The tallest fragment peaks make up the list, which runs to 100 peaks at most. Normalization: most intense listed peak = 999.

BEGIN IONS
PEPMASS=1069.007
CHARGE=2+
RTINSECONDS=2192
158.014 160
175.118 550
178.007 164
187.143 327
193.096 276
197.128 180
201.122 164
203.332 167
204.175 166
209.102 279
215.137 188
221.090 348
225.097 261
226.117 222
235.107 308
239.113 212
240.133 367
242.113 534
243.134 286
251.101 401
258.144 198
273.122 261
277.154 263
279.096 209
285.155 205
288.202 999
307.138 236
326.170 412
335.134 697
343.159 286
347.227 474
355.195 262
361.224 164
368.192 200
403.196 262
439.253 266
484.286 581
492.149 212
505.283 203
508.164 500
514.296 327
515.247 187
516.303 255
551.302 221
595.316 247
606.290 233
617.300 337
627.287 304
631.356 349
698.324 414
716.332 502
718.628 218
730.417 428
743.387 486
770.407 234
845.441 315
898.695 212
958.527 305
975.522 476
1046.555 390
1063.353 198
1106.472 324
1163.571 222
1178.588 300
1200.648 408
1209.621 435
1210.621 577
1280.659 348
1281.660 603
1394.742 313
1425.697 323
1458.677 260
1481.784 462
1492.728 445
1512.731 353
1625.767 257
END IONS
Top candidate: ATSFTHAMQMGTEIFHSLK (confidence 90%)
Elemental formula: C94H145N25O28S2 | Matched intensity: 16% | Bonds covered: 6 of 18 | Source protein: Enolase (eno, A5FN12) | Position in protein: 171-189 | Taxon: Flavobacterium johnsoniae | Residues whose order the peaks leave open: A1-H6, M8-M10, G11-I14, S17-K19
Identified fragments: y4 = 484.286; b3-H2O = 242.113; b7 = 716.332; y3 = 347.227; y13 = 1492.728; b7-H2O = 698.324; y5 = 631.356; b10 = 1106.472; b6-H2O = 627.287

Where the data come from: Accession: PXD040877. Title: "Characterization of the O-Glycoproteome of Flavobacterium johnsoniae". Organism(s): Flavobacterium johnsoniae UW101. Sample conditions: strain: UW101; material: soluble fraction; extract: SDS-PAGE gel bands, trypsin digest. Proteolysis: trypsin. Run on Orbitrap Fusion Lumos.